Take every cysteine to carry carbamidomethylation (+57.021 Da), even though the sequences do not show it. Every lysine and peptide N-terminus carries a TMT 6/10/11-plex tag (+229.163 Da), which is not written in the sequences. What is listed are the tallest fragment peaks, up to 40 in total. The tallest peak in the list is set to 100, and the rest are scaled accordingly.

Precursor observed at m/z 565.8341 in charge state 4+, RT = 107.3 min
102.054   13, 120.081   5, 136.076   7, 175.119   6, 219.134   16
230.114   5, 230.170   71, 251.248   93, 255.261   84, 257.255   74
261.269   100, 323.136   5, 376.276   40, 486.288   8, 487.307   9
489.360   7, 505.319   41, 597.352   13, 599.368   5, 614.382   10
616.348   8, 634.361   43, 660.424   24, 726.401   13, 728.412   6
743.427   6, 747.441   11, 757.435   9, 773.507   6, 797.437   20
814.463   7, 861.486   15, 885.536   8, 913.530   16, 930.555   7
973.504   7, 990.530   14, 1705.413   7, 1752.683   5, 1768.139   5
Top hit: RLDEAVKENLEEK
Probability: 99%
Runners-up: n/a
Chemical formula: C90[13C]12H173N22[15N]3O31 | Precursor error: +1.3 ppm | Matched intensity: 44% | Bond coverage: 10 of 12 | Protein's organism: Mytilus galloprovincialis | Measured neutral mass: 2259.307 Da | Residues whose order the peaks leave open: R1-D3
Assignments: y1 (376.276); y2 (505.319); y3 (634.361); y4 (747.441); y5 (861.486); y6 (990.530); b3 (614.382); b4 (743.427); b5 (814.463); b6 (913.530); b9++ (757.435); y2-H2O (487.307); y3-H2O (616.348); y6-NH3 (973.504); b3-NH3 (597.352); b4-NH3 (726.401); b5-NH3 (797.437); a6 (885.536); imm. E (102.054); whole tag (230.170)

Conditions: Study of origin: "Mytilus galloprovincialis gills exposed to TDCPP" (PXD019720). Sample origin: Mytilus galloprovincialis. Sample conditions: run type: fraction series; material: gills; mixed conditions: control, solvent control (acetone) and TDCPP 10 µg/L at 7 and 28 days; extract: high pH reversed-phase peptide fraction; fraction: fraction 4. The digest was prepared with trypsin. For these measurements the instrument was LTQ Orbitrap Elite.